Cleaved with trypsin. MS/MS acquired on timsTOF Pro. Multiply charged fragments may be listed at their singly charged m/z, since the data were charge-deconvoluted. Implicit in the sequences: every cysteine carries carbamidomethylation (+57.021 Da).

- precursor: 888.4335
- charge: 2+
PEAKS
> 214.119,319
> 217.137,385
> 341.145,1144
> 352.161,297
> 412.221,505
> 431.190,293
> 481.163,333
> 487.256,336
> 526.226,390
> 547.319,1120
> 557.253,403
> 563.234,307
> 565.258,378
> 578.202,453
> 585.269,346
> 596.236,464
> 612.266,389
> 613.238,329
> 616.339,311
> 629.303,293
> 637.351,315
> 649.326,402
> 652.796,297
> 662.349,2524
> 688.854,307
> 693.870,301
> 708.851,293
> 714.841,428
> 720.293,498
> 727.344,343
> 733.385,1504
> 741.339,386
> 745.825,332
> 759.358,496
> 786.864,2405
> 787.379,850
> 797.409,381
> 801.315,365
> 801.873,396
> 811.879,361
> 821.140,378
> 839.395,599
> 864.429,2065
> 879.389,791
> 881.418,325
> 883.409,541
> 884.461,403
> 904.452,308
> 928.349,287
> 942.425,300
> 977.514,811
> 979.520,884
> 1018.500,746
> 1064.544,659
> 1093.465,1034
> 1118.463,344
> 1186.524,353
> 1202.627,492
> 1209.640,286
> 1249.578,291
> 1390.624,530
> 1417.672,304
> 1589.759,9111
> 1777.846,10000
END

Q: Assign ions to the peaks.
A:
- 547.319: y5
- 662.349: y6 +N(+0.98)
- 733.385: y7 +A
- 864.429: y8 +M
- 977.514: y9 +L
- 1064.544: y10 +S
- 1589.759: y15
- 412.221: b4
- 786.864: y15-NH3++
- 341.145: PQD internal
- 526.226: PQDAN internal

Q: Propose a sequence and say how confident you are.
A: VSPQDANSLMAN(+0.98)GTLTR (99%)

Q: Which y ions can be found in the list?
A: y5, y6, y7, y8, y9, y10 and y15.

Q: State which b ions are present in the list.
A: b4.

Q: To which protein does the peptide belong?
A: Catenin delta-1 (Ctnnd1, P30999), residues 46 to 62 (not unique: other genes encoding it, 1).